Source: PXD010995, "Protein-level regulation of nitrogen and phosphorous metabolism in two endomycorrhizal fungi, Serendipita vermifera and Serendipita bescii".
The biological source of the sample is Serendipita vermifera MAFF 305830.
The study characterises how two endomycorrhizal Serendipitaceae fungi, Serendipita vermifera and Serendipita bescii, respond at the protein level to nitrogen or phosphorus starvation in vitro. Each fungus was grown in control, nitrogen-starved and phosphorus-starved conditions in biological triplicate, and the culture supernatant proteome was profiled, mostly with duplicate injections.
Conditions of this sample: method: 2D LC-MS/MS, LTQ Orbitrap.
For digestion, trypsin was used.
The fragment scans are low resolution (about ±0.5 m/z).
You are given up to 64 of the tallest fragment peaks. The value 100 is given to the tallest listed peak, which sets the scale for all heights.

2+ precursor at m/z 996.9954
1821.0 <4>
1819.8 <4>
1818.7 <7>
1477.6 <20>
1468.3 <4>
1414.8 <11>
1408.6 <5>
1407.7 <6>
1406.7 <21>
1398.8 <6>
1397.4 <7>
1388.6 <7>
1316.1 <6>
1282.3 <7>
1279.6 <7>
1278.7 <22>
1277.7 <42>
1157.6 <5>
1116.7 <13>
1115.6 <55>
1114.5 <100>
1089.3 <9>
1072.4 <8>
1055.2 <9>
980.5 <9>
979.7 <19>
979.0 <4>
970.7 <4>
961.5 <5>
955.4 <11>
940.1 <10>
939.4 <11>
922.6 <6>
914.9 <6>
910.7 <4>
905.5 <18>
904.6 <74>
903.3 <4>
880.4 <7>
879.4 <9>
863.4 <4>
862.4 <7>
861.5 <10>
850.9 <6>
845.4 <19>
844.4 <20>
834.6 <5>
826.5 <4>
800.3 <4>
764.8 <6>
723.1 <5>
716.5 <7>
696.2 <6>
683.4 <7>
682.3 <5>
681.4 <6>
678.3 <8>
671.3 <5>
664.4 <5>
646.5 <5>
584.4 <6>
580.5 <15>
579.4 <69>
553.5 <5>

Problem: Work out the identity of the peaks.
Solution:
- 579.4: y5
- 580.5: y5 isotope
- 678.3: y6
- 861.5: b8-H2O
- 879.4: b8
- 904.6: y8
- 905.5: y8 isotope
- 939.4: y17^2
- 1072.4: b10-NH3
- 1089.3: b10
- 1114.5: y10
- 1115.6: y10 isotope
- 1277.7: y11
- 1278.7: y11 isotope
- 1388.6: y12-H2O
- 1397.4: b13-NH3
- 1406.7: y12
- 1407.7: y12 isotope
- 1414.8: b13
- 1477.6: y13
- 1818.7: b17
- 1819.8: b17 isotope

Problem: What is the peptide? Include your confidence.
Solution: DTNANAEYPLPEVPHAVR
Confidence: very high
Alternative assignments: -

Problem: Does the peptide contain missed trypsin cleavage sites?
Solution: Missed sites: 0.

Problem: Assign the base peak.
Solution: The peak at m/z 1114.5 is y10: the last 10 residues (PLPEVPHAVR), charge 1+.

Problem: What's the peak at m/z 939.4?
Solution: m/z 939.4 is identified as y17^2, representing the last 17 residues (TNANAEYPLPEVPHAVR), charge 2+.